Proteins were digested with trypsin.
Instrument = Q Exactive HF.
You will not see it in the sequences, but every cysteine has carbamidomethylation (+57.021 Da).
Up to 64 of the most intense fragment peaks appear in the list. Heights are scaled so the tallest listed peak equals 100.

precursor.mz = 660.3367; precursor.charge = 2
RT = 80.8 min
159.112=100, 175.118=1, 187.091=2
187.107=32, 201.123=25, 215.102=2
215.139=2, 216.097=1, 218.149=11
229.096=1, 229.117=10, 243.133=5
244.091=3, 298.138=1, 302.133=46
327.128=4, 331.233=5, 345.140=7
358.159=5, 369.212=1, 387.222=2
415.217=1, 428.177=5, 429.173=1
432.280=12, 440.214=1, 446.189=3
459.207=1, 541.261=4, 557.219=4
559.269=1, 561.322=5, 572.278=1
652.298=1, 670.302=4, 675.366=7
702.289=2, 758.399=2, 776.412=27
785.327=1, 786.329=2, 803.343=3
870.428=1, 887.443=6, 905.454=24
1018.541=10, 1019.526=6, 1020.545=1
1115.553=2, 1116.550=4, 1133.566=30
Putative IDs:
  SVDLETNETIAK (prob. 0.99)
Modifications: none | Chemical formula: C55H94N14O23 | Monoisotopic mass: 1318.6616 Da | Precursor error: -2.1 ppm | Measured neutral mass: 1318.659 Da
Identified fragments: 159.11 (a2); 187.11 (b2); 201.12 (y2-NH3); 215.10 (VD internal); 215.14 (TI internal); 216.10 (TN internal); 218.15 (y2); 229.12 (DL internal); 243.13 (LE internal); 244.09 (NE internal); 302.13 (b3); 327.13 (ETN-H2O internal); 331.23 (y3); 345.14 (ETN internal); 358.16 (DLE internal); 387.22 (a4); 415.22 (b4); 432.28 (y4); 446.19 (TNET internal); 459.21 (DLET internal); 561.32 (y5); 675.37 (y6); 758.40 (y7-H2O); 776.41 (y7); 887.44 (y8-H2O); 905.45 (y8); 1018.54 (y9); 1115.55 (y10-H2O); 1133.57 (y10)